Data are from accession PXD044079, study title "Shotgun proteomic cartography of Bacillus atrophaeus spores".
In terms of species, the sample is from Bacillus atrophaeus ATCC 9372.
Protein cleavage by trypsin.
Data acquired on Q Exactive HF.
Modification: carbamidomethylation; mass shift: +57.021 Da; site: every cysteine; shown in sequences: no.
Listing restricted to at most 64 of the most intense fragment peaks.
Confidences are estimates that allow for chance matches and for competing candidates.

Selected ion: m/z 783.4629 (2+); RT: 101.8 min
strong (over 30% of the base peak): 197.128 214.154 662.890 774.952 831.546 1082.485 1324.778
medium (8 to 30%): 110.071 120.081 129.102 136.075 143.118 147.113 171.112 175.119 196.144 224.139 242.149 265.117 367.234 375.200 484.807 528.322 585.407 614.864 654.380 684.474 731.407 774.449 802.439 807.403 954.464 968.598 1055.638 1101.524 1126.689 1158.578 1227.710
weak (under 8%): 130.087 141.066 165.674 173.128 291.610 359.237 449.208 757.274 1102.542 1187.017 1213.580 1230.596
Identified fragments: y12²⁺ 662.890, y12 1324.778, parent-NH3²⁺ 774.952, a2 214.154, y7 831.546, y9 1055.638, y8 968.598, y6 684.474, y1 175.119, b2 242.149, y5 585.407, b2-H2O 224.139, y11 1227.710, parent-H2O²⁺ 774.449, imm F 120.081, imm H 110.071, y8²⁺ 484.807, y12-NH3²⁺ 654.380, y10 1126.689, y9²⁺ 528.322, y3 359.237
Likeliest peptide: QLPTASHFVLILAR
Reliability: near certain
Calculated monoisotopic mass: 1564.9089 Da; Matched intensity: 59%; Bond coverage: 10 of 13; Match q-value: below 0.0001; Protein match: NAD(P)H-flavin oxidoreductase (BATR1942_01490, A0ABM5LTT6); Position in protein: 75-88; Order taken from the database: Q1-L2, L12-A13